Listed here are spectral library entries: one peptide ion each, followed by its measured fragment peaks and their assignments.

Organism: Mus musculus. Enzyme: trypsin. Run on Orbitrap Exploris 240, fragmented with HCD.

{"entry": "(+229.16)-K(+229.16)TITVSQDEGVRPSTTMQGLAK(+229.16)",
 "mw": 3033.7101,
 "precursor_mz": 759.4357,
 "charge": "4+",
 "peakList": [
  {"x": 230.170, "h": 63, "annotation": "cleaved tag"},
  {"x": 344.741, "h": 44, "annotation": "b2(2+)"},
  {"x": 376.275, "h": 74, "annotation": "y1"},
  {"x": 387.286, "h": 63},
  {"x": 401.283, "h": 60, "annotation": "b3(2+)"},
  {"x": 437.810, "h": 23},
  {"x": 447.312, "h": 100, "annotation": "y2"},
  {"x": 451.807, "h": 95, "annotation": "b4(2+)"},
  {"x": 487.343, "h": 25},
  {"x": 501.341, "h": 50, "annotation": "b5(2+)"},
  {"x": 544.857, "h": 34, "annotation": "b6(2+)"},
  {"x": 560.398, "h": 22, "annotation": "y3"},
  {"x": 608.886, "h": 22, "annotation": "b7(2+)"},
  {"x": 617.418, "h": 87, "annotation": "y4"},
  {"x": 661.444, "h": 21},
  {"x": 666.400, "h": 82, "annotation": "b8(2+)"},
  {"x": 730.920, "h": 23, "annotation": "b9(2+)"},
  {"x": 745.476, "h": 27, "annotation": "y5"},
  {"x": 748.429, "h": 21},
  {"x": 748.678, "h": 42},
  {"x": 748.929, "h": 34},
  {"x": 754.930, "h": 21, "annotation": "prec-H2O(4+)"},
  {"x": 755.180, "h": 55, "annotation": "prec-NH3(4+)"},
  {"x": 755.429, "h": 89, "annotation": "prec-NH3(4+) 13C"},
  {"x": 787.947, "h": 56, "annotation": "y13(2+)"},
  {"x": 806.774, "h": 24, "annotation": "b18(3+)"},
  {"x": 809.467, "h": 20},
  {"x": 825.780, "h": 32, "annotation": "b19(3+)"},
  {"x": 852.468, "h": 52, "annotation": "y14(2+)"},
  {"x": 852.970, "h": 81, "annotation": "y14(2+) 13C"},
  {"x": 857.565, "h": 59},
  {"x": 909.978, "h": 23, "annotation": "y15(2+)"},
  {"x": 954.530, "h": 20},
  {"x": 959.533, "h": 36},
  {"x": 959.868, "h": 84},
  {"x": 974.012, "h": 24, "annotation": "y16(2+)"},
  {"x": 1017.526, "h": 53, "annotation": "y17(2+)"},
  {"x": 1117.581, "h": 43, "annotation": "y19(2+)"},
  {"x": 1238.166, "h": 21, "annotation": "b19(2+)"},
  {"x": 1262.697, "h": 31, "annotation": "y10"}
]}
Confidence: 99%

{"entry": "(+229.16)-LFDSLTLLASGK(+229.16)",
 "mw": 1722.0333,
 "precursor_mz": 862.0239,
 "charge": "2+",
 "peakList": [
  {"x": 110.071, "h": 47},
  {"x": 120.081, "h": 41, "annotation": "imm F"},
  {"x": 136.075, "h": 37},
  {"x": 159.092, "h": 8},
  {"x": 169.133, "h": 7},
  {"x": 175.119, "h": 17},
  {"x": 197.128, "h": 8},
  {"x": 200.139, "h": 20},
  {"x": 207.113, "h": 8},
  {"x": 215.139, "h": 9},
  {"x": 228.134, "h": 14},
  {"x": 230.170, "h": 100, "annotation": "cleaved tag"},
  {"x": 248.180, "h": 11},
  {"x": 315.259, "h": 11, "annotation": "a1"},
  {"x": 343.254, "h": 20, "annotation": "b1"},
  {"x": 376.275, "h": 41, "annotation": "y1"},
  {"x": 433.296, "h": 9, "annotation": "y2"},
  {"x": 473.329, "h": 8},
  {"x": 489.360, "h": 23},
  {"x": 490.322, "h": 11, "annotation": "b2"},
  {"x": 513.359, "h": 8},
  {"x": 520.329, "h": 12, "annotation": "y3"},
  {"x": 588.311, "h": 15},
  {"x": 591.366, "h": 17, "annotation": "y4"},
  {"x": 602.444, "h": 13},
  {"x": 605.348, "h": 30, "annotation": "b3"},
  {"x": 692.380, "h": 11, "annotation": "b4"},
  {"x": 701.393, "h": 9},
  {"x": 704.448, "h": 11, "annotation": "y5"},
  {"x": 733.484, "h": 13},
  {"x": 799.523, "h": 12, "annotation": "y6-H2O"},
  {"x": 800.526, "h": 13},
  {"x": 817.536, "h": 7, "annotation": "y6"},
  {"x": 906.513, "h": 12, "annotation": "b6"},
  {"x": 918.581, "h": 9, "annotation": "y7"},
  {"x": 919.061, "h": 7},
  {"x": 943.523, "h": 7},
  {"x": 1019.597, "h": 10, "annotation": "b7"},
  {"x": 1132.681, "h": 9, "annotation": "b8"},
  {"x": 1567.919, "h": 10}
]}
Confidence: 99%